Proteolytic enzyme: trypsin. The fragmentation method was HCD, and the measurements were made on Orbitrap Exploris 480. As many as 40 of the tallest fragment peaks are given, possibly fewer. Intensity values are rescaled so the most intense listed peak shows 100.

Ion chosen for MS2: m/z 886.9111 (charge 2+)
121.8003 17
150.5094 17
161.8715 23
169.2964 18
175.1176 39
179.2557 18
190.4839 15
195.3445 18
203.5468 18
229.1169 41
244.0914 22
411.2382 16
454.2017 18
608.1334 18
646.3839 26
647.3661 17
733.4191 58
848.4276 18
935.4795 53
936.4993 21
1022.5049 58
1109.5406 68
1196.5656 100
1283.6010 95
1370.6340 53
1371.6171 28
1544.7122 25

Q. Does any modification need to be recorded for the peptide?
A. No modifications to list.

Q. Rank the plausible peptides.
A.
1. IDSSSSSSSSDSTSLGIR (confidence 99%)

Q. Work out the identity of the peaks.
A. 1196.5656 y(12); 1283.6010 y(13); 1109.5406 y(11); 733.4191 y(7); 1022.5049 y(10); 1370.6340 y(14); 935.4795 y(9); 229.1169 b(2); 175.1176 y(1); 646.3839 y(6); 1544.7122 y(16)

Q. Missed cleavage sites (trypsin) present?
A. Missed sites: 0.

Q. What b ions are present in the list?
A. b2.

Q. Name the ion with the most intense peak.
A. The signal at m/z 1196.5656 is annotated y(12): the last 12 residues (SSSSDSTSLGIR), charge 1+.